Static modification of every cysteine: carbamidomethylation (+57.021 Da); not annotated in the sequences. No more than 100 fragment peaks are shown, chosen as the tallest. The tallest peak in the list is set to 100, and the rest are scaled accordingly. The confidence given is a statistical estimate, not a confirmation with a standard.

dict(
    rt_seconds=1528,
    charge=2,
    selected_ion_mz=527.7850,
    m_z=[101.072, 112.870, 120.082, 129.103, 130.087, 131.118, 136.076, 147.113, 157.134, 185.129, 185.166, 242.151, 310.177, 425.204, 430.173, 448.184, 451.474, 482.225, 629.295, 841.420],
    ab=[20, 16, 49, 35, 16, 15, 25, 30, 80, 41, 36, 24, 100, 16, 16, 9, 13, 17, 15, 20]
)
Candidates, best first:
* LAIQFGN(+0.98)YK (very high, 99%)
Modified residues: deamidation on N7; Chemical formula: C50H75N11O14; Calculated monoisotopic mass: 1053.5495 Da; Error: +5.6 ppm; Share of listed intensity explained: 80%; Bond coverage: 6 of 8; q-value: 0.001; Protein match: Biglycan (BGN, P21810); Location: 359-367; Protein's organism: Homo sapiens
Explained peaks:
y1: 147.113
y2: 310.177
y3: 425.204
y4: 482.225
y5: 629.295
b2: 185.129
y1-H2O: 129.103
y1-NH3: 130.087
a2: 157.134
internal-IQ: 242.151
internal-QFGN(+0.98): 448.184
immonium Q: 101.072
immonium F: 120.082
immonium Y: 136.076

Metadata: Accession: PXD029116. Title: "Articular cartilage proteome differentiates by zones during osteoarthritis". organism=Homo sapiens. Sample details: material: articular cartilage; extract: middle zone. Proteolytic enzyme: trypsin. MS used: Q Exactive.